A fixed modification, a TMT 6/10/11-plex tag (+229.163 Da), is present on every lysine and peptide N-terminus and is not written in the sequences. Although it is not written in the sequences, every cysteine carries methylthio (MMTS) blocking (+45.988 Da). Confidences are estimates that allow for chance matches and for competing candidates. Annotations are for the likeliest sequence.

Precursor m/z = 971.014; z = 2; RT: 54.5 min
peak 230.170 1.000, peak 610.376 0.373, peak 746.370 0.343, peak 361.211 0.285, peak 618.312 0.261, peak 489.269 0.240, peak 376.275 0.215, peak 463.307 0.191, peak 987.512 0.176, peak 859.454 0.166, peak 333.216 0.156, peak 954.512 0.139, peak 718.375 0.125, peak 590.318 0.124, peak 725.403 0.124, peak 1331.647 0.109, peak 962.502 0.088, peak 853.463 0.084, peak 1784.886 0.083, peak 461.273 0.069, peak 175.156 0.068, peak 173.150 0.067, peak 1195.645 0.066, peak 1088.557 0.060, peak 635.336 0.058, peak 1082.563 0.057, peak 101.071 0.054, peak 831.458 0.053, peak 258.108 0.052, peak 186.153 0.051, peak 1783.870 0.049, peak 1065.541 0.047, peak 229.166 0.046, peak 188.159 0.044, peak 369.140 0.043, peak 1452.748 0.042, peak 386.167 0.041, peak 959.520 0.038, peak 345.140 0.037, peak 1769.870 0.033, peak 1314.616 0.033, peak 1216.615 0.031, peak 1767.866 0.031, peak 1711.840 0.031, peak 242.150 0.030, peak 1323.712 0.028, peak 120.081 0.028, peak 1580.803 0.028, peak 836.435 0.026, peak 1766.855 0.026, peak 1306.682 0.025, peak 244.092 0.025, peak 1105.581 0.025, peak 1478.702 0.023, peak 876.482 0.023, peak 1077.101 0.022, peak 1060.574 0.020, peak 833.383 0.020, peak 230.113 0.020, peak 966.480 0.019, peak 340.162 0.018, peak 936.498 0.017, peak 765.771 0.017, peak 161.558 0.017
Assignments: y1 +K at 376.275 | y2 +S at 463.307 | y3 +F at 610.376 | y4 +D at 725.403 | y5 +Q at 853.463 | y6 +T at 954.512 | y7 +Q at 1082.563 | y8 +L at 1195.645 | y9 +Q at 1323.712 | y10 +E at 1452.748 | y11 +Q at 1580.803 | b1 +M at 361.211 | b2 +Q at 489.269 | b3 +E at 618.312 | b4 +Q at 746.370 | b5 +L at 859.454 | b6 +Q at 987.512 | b7 +T at 1088.557 | b8 +Q at 1216.615 | b9 +D at 1331.647 | b10 +F at 1478.702 | y5-NH3 at 836.435 | y6-H2O at 936.498 | y7-NH3 at 1065.541 | y9-NH3 at 1306.682 | b9-NH3 at 1314.616 | a1 at 333.216 | a2 at 461.273 | a3 at 590.318 | a4 at 718.375 | a5 at 831.458 | a6 at 959.520 | p-NH3^2 at 962.502 | int QT at 230.113 | int QL at 242.150 | int QD at 244.092 | int QE at 258.108 | int TQD at 345.140 | int QEQ at 386.167 | imm Q at 101.071 | imm F at 120.081 | whole tag at 230.170
Candidate: MQEQLQTQDFSK
Confidence: high, 99%
Formula: C78[13C]8H139N19[15N]2O27S
Theoretical neutral mass: 1940.0079 Da
Share of listed intensity explained: 86%
Bond coverage: 11 of 11
Protein: EH domain-containing protein 1 (EHD1, U3KMU7)
Residues the ladder does not order: none

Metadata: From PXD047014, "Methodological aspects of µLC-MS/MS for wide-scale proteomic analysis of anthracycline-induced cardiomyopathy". The sample was prepared from Oryctolagus cuniculus. Sample conditions: strain: New Zealand White; material: left ventricular myocardium; tmt channels: daunorubicin-treated and saline control, 3 animals each. Proteins were cut into peptides with trypsin. The measurements used Q Exactive as the mass spectrometer and HCD for fragmentation.